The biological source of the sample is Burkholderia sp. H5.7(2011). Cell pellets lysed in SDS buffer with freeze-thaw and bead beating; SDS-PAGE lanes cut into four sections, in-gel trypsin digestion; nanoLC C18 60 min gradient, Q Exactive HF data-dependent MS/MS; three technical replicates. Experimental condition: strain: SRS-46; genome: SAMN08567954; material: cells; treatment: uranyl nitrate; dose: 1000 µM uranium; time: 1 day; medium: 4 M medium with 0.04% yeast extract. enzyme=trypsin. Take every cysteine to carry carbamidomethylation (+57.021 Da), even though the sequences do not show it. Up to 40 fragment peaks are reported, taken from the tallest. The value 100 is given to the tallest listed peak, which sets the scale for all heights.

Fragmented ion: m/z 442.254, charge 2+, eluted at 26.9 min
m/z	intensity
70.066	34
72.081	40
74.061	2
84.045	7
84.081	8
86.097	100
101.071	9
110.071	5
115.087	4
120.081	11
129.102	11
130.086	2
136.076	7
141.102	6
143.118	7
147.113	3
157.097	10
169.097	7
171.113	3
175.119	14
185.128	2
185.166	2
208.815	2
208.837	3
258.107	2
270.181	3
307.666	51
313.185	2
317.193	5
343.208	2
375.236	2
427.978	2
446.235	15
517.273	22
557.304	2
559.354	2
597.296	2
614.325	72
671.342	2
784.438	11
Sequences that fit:
* VGLPAEAAR, 99%
Mods: none | Chemical formula: C38H66N12O12 | Monoisotopic mass: 882.4923 Da | Matched intensity: 84% | Measured neutral mass: 882.493 Da | Order taken from the database: none
Labelled peaks:
86.097	Imm-L/I
614.325	y6+
307.666	y6++
72.081	Imm-V
70.066	Imm-P
517.273	y5+
446.235	y4+
175.119	y1+
129.102	a2+
784.438	y8+
157.097	b2+
143.118	internal-GL-CO
84.045	Imm-E-H2O
169.097	internal-PA
141.102	internal-PA-CO
317.193	y3+
171.113	internal-GL
270.181	b3+
597.296	y6-NH3+